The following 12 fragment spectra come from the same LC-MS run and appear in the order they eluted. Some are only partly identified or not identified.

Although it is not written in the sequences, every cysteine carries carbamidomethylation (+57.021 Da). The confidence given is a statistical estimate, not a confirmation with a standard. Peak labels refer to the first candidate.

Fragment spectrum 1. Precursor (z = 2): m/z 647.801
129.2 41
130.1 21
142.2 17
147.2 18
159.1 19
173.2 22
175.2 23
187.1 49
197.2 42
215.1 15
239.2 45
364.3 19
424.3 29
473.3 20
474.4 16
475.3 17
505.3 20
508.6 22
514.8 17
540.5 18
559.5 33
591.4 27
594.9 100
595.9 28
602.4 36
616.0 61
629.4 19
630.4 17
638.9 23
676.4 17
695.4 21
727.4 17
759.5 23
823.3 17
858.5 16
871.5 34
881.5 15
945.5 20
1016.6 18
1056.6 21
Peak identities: no assignments
Best hit: no confident match

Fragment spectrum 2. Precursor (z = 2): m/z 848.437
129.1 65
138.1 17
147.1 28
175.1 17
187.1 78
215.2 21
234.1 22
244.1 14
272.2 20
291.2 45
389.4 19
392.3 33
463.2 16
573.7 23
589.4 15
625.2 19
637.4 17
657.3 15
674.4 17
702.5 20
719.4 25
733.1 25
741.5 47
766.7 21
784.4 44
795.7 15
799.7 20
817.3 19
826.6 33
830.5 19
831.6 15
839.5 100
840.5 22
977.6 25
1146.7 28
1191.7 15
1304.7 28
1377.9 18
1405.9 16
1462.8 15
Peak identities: no assignments
Best hit: unidentified

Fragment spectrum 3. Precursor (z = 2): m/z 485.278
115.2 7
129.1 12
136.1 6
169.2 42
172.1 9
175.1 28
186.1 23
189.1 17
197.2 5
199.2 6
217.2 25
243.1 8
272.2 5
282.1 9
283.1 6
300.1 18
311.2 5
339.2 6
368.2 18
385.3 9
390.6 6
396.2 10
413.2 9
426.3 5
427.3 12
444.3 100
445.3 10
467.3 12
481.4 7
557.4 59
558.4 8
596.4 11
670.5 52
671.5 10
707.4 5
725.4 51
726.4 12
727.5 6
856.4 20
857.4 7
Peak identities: no assignments
Best hit: no confident match

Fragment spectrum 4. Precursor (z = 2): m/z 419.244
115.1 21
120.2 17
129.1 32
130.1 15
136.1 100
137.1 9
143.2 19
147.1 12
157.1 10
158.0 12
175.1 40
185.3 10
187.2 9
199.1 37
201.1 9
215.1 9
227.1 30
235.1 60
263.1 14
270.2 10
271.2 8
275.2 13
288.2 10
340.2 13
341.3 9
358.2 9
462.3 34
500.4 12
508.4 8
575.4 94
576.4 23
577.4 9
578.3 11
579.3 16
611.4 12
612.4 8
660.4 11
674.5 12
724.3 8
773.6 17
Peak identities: 175.1 [y1 +R] | 288.2 [y2 +L] | 462.3 [y4 +SS] | 575.4 [y5 +I] | 674.5 [y6 +V] | 263.1 [b2 +YV] | 157.1 [y1-H2O] | 270.2 [y2-H2O] | 235.1 [a2] | 358.2 [b3-H2O or y3-NH3] | 576.4 [y5 13C]
Best hit: YVISSLR, 90%

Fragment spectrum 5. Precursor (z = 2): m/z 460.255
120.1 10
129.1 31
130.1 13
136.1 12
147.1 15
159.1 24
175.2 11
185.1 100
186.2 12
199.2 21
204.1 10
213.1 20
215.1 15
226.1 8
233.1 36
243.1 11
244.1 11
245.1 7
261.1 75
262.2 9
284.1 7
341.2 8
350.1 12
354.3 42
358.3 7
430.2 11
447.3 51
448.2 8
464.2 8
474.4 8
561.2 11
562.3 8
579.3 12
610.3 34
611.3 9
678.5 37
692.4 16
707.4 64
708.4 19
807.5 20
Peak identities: 147.1 [y1 +K] | 261.1 [y2 +N] | 447.3 [y3 +W] | 610.3 [y4 +Y] | 707.4 [y5 +P] | 354.3 [y5^2] | 213.1 [b2 +VI] | 129.1 [y1-H2O] | 243.1 [y2-H2O] | 244.1 [y2-NH3] | 430.2 [y3-NH3] | 185.1 [a2] | 136.1 [imm Y] | 159.1 [imm W] | 448.2 [y3 13C] | 611.3 [y4 13C] | 708.4 [y5 13C]
Best hit: VIPYWNK, 90%

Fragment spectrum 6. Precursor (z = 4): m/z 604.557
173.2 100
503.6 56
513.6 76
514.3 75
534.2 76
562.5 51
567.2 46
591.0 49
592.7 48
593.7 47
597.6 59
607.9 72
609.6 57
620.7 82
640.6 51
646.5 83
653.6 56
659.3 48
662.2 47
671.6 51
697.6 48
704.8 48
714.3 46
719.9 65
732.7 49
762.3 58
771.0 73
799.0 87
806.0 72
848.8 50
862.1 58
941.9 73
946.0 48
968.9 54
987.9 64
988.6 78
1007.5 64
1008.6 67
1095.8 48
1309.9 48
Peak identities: no assignments
Best hit: unidentified

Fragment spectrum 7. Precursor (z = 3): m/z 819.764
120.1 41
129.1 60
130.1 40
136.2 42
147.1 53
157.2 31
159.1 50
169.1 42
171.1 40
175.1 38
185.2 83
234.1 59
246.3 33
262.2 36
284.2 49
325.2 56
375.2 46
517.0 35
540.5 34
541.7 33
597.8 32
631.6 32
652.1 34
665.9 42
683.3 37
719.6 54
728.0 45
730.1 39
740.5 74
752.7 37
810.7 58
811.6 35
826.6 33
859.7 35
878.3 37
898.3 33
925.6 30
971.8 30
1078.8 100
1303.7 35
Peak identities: 147.1 [y1 +K] | 826.6 [y7] | 1303.7 [y11] | 1078.8 [y19^2] | 719.6 [y19^3] | 898.3 [b16^2] | 129.1 [y1-H2O] | 284.2 [b3-H2O] | 175.1 [a2] | 752.7 [b14^2 or y20^3] | 120.1 [imm F] | 136.2 [imm Y]
Best hit: TTVPVQLTSNISDFQYSSTIKK, 60%

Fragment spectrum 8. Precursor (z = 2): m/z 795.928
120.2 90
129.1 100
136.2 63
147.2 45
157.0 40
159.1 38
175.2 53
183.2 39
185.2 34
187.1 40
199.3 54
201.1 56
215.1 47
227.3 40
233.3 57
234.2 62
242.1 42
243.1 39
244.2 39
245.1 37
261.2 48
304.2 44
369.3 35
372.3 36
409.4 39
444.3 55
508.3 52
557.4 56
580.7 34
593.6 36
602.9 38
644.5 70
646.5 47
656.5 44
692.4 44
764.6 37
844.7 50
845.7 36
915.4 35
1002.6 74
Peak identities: 147.2 [y1 +K] | 1002.6 [y11] | 129.1 [y1-H2O] | 233.3 [a2] | 261.2 [y2 or b2] | 646.5 [y7 or b6]
Best hit: FLNTLGADIIGAGSNK, 45%

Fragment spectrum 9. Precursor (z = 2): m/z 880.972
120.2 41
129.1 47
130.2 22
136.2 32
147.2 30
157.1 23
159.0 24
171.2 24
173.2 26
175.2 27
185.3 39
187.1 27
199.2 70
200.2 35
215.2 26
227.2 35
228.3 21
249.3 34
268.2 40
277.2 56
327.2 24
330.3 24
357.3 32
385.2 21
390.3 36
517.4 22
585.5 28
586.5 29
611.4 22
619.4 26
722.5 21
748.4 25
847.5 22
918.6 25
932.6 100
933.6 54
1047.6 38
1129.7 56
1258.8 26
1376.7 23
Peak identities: no assignments
Best hit: no peptide assigned

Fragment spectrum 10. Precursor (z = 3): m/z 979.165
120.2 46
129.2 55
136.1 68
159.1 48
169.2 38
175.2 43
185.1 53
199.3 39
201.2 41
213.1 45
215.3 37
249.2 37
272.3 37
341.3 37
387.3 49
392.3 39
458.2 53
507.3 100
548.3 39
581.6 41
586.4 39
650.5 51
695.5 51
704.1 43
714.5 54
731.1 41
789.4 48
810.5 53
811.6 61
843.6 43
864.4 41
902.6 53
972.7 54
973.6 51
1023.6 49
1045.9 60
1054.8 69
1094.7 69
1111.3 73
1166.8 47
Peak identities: 175.2 [y1 +R] | 507.3 [y4 +GFK] | 159.1 [b2 +TG] | 272.3 [b3 +L] | 387.3 [b4 +D] | 458.2 [b5 +A] | 586.4 [b6 +Q] | 714.5 [b7 +Q] | 120.2 [imm F]
Best hit: TGLDAQQINM(+15.99)NVISNNLANVSTNGFKR, 60%

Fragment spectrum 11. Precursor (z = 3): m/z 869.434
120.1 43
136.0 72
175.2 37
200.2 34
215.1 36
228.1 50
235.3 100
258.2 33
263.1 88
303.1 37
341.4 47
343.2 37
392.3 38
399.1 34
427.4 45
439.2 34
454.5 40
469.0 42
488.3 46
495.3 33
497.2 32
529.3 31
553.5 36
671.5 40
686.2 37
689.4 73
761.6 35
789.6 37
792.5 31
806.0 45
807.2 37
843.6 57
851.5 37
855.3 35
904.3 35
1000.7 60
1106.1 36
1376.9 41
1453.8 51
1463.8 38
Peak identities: no assignments
Best hit: unknown

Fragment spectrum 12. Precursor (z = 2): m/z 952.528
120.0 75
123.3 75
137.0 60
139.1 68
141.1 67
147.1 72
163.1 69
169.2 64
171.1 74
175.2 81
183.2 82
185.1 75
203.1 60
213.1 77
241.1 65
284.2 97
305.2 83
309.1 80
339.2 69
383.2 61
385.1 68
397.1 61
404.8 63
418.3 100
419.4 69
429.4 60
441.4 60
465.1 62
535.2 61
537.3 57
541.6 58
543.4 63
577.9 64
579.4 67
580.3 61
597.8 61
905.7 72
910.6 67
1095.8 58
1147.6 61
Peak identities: 147.1 [y1 +K] | 305.2 [y3 +GT] | 418.3 [y4 +L] | 905.7 [y8] | 1147.6 [y10 +NQ] | 203.1 [b2 +TT] | 185.1 [b2-H2O] | 284.2 [b3-H2O] | 385.1 [b4-H2O] | 175.2 [a2]
Best hit: TTVTQLINQWSTILGTK, 90%

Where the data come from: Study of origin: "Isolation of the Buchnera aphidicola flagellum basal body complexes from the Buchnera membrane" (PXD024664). Sample: Buchnera aphidicola str. APS (Acyrthosiphon pisum). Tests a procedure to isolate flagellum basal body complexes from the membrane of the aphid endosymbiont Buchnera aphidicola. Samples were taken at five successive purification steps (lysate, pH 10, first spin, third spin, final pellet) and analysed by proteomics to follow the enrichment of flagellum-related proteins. Recorded for this sample: strain: APS (symbiont of Acyrthosiphon pisum); material: Buchnera cells isolated from pea aphids; host: Acyrthosiphon pisum line LSR1, 4th instar. The sample was digested using trypsin. Spectrometer: Orbitrap Fusion. Fragment tolerance: 0.5 m/z.